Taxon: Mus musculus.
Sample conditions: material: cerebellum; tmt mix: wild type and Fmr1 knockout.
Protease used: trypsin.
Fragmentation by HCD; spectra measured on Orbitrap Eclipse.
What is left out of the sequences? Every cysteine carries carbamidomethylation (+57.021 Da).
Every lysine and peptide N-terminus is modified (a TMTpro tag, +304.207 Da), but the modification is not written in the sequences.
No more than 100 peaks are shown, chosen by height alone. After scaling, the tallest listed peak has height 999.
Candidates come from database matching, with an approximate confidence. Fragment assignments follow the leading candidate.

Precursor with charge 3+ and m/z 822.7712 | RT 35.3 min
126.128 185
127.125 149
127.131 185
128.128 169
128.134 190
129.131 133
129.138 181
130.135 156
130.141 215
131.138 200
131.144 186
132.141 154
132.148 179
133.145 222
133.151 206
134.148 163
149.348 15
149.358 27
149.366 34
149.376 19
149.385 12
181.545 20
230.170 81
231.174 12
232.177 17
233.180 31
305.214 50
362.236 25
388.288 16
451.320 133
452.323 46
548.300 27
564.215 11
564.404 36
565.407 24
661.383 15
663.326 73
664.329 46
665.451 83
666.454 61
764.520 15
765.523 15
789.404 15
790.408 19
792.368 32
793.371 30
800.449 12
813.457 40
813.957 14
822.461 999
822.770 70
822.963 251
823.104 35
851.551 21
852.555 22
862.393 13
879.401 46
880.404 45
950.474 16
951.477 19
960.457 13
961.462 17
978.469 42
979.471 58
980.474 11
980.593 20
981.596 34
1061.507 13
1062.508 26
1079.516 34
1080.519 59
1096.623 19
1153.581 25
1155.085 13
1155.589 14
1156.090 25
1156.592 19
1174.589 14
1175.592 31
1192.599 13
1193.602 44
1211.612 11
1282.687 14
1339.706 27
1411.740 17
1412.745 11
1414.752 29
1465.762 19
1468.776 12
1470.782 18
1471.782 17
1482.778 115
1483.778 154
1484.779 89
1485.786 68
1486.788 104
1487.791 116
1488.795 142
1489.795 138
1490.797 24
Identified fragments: 126.128 [reporter]; 127.125 [reporter]; 127.131 [reporter]; 128.128 [reporter]; 128.134 [reporter]; 129.131 [reporter]; 129.138 [reporter]; 130.135 [reporter]; 130.141 [reporter]; 131.138 [reporter]; 131.144 [reporter]; 132.141 [reporter]; 132.148 [reporter]; 133.145 [reporter]; 133.151 [reporter]; 134.148 [reporter]; 305.214 [tag ion]; 362.236 [b(1)]; 451.320 [y(1)]; 452.323 [y(1) M+1]; 548.300 [b(3)]; 661.383 [b(4)]; 822.770 [prec+++]; 823.104 [prec+++ M+1]
Plausible peptides:
1. GEGISPLREEAAGAEDEK	90%
Formula: C92[13C]14H174N24[15N]4O38
Calculated mass: 2465.2895 Da
Precursor error: +0.9 ppm
Bond coverage: 4 of 17
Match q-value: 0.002
Source protein: Calmodulin-regulated spectrin-associated protein 2 (Camsap2, Q8C1B1)
Taxon: Mus musculus